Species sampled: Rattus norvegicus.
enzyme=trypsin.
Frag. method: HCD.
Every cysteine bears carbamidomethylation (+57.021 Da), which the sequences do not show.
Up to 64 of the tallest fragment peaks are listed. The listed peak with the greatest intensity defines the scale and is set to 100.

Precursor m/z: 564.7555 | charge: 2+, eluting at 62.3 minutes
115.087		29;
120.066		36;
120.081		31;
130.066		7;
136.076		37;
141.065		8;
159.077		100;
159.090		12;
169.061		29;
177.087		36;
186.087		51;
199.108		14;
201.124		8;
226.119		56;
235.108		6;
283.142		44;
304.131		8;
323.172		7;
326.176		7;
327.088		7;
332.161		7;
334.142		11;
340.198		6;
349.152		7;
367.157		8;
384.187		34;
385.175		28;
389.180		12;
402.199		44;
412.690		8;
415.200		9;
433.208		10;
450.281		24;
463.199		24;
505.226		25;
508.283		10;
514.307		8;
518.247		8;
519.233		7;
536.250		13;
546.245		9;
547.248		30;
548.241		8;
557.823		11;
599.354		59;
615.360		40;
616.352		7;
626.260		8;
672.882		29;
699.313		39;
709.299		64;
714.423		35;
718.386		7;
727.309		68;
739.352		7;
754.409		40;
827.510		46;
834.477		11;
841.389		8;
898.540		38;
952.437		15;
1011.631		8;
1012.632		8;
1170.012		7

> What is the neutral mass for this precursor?
The m/z less the proton mass (1.00728), all multiplied by 2, is 1127.496 Da.

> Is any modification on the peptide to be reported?
No.

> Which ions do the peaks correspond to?
y1+ 120.066, y2+ 177.087, y4+ 402.199, b2+ 199.108, b4+ 433.208, b6+ 727.309, y2-H2O+ 159.077, y4-H2O+ 384.187, y4-NH3+ 385.175, y5-H2O+ 547.248, y5-NH3+ 548.241, b4-H2O+ 415.200, b6-H2O+ 709.299, a6+ 699.313, int(PQG) 283.142, int(PSF) 332.161, int(YPQ) 389.180, int(PSFM) 463.199, immonium F 120.081, immonium Y 136.076

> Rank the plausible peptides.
{"TPSFMYPQGT": "99%"}

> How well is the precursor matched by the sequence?
The error is +0.6 ppm, given a calculated m/z of 564.7551.

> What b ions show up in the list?
b2, b4 and b6.

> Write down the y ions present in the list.
y1, y2 and y4.

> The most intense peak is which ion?
The signal at m/z 159.077 is annotated y2-H2O+: the last 2 residues (GT), charge 1+ after loss of water.